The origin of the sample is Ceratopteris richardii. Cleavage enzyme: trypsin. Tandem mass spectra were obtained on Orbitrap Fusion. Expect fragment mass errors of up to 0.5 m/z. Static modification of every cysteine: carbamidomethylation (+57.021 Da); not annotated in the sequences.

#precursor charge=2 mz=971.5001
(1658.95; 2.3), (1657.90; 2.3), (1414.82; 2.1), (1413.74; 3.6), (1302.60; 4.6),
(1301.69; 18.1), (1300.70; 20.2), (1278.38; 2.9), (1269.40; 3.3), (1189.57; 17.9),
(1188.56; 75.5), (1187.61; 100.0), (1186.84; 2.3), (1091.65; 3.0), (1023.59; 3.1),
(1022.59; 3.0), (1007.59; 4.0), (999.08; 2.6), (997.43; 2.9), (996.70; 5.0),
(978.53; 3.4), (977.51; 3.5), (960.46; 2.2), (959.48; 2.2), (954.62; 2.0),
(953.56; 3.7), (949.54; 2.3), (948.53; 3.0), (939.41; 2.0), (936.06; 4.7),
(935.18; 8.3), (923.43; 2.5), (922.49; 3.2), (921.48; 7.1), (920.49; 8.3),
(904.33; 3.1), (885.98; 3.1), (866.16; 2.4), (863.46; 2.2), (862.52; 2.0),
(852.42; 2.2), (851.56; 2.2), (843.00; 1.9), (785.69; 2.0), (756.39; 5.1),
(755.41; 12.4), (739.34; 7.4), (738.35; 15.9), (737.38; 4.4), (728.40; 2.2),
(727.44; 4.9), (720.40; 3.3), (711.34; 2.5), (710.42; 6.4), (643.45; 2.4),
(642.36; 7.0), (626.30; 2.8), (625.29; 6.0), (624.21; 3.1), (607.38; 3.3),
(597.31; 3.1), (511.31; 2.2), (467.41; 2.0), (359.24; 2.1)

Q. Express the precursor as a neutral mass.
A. 1940.986 Da = 2 × (m/z − 1.00728).

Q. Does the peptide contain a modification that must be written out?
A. No, nothing to report.

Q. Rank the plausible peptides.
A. NGIDEILPLGPLNEYER
Probability correct: 0.99

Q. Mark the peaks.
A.
710.42,y5
920.49,y7
977.51,y8
1187.61,y10
1300.70,y11
1413.74,y12
1657.90,y14
885.98,y15^2
642.36,b6
755.41,b7
852.42,b8
1022.59,b10
959.48,y8-H2O
511.31,b5-H2O
625.29,b6-NH3
737.38,b7-H2O
738.35,b7-NH3
948.53,b9-NH3
727.44,a7
1091.65,a11
626.30,b6-NH3 iso1
643.45,b6 iso1
711.34,y5 iso1
739.34,b7-NH3 iso1
756.39,b7 iso1
949.54,b9-NH3 iso1
1188.56,y10 iso1
1301.69,y11 iso1
1414.82,y12 iso1
1658.95,y14 iso1

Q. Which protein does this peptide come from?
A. Malate dehydrogenase (KP509_28G009700, A0A8T2RC08), residues 318 to 334.

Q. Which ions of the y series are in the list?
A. y5, y7, y8, y10, y11, y12, y14 and y15.